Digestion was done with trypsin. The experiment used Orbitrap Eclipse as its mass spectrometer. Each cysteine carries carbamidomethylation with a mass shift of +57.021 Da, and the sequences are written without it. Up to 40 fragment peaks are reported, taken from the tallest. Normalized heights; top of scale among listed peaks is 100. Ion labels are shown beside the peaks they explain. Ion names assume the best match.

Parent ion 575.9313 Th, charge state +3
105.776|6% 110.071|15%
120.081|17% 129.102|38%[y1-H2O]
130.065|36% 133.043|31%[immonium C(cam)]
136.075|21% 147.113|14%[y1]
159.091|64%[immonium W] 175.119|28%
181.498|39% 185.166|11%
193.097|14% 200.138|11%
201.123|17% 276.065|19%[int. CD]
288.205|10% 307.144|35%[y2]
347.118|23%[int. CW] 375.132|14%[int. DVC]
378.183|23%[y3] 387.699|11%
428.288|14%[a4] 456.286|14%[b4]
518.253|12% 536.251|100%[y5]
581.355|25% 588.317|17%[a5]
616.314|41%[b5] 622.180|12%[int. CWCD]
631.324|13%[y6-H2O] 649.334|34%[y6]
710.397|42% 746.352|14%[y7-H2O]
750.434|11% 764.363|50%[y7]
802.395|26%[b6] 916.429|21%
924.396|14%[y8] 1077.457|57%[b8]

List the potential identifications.
KLDVCWCDLGTACK (very high)

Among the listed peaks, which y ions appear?
y1, y2, y3, y5, y6, y7 and y8.

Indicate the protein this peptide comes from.
Cysteine repeat modular protein B (TGRH88_015880, A0A7J6KC99), residues 3586 to 3599.

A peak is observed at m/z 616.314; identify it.
The peak at m/z 616.314 is assigned to b5, which represents the first 5 residues (KLDVC), charge 1+.